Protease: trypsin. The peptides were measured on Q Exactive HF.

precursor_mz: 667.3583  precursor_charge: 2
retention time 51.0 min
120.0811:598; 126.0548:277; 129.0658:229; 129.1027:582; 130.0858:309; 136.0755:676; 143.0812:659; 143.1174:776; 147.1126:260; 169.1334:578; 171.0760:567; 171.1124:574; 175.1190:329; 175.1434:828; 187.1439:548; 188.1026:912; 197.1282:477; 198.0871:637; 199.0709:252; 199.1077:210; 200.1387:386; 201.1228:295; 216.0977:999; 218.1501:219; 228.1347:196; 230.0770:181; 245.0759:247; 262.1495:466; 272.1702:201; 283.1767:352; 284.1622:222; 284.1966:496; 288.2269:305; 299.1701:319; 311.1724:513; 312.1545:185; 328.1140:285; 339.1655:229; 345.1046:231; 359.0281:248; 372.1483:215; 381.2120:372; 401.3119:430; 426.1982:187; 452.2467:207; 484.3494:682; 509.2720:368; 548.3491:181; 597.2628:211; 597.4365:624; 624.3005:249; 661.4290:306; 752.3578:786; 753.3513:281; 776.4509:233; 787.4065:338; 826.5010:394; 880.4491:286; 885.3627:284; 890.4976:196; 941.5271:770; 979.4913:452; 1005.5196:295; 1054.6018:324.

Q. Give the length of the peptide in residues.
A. The peptide has 14 residues.

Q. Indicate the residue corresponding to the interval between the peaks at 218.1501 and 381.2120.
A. The peaks are 163.0619 apart, matching tyrosine (Y) with residue mass 163.0633.

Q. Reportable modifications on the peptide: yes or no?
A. None to report.

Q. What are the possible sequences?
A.
  GILANIGADGAYAK 0.99

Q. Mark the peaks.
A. y1-H2O at 129.10 | y1-NH3 at 130.09 | immonium Y at 136.08 | a2 at 143.12 | y1 at 147.11 | b2 at 171.11 | y2-H2O at 200.14 | y2-NH3 at 201.12 | y2 at 218.15 | b3 at 284.20 | internal LAN at 299.17 | y7-H2O++ at 339.17 | y3 at 381.21 | y4 at 452.25 | y5 at 509.27 | y6 at 624.30 | y8 at 752.36 | y10 at 979.49

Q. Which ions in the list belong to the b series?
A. b2 and b3.